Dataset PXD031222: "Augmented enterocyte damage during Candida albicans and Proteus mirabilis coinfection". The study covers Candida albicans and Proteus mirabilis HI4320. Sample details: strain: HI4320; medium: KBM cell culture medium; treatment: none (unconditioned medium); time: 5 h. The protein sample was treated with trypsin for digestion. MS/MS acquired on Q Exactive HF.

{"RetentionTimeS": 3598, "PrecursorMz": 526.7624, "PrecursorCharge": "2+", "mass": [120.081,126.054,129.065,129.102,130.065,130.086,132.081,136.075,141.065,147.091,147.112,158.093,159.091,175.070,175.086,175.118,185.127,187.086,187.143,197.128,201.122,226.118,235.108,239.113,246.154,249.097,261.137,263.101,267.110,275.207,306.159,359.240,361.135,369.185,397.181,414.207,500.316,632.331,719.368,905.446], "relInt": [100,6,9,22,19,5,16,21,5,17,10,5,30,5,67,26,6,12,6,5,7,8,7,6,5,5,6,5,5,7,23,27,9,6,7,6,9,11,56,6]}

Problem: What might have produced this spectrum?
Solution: FWSGTDLAR [secure, 99%]

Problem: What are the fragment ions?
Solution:
120.081,Imm-F
158.093,y1-NH3
159.091,Imm-W
175.118,y1
185.127,int. LA
246.154,y2
306.159,a2
359.240,y3
361.135,int. SGTD
632.331,y6
719.368,y7
905.446,y8

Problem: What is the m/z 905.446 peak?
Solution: What appears at m/z 905.446 is y8, namely the last 8 residues (WSGTDLAR), charge 1+.

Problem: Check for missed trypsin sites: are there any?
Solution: Zero.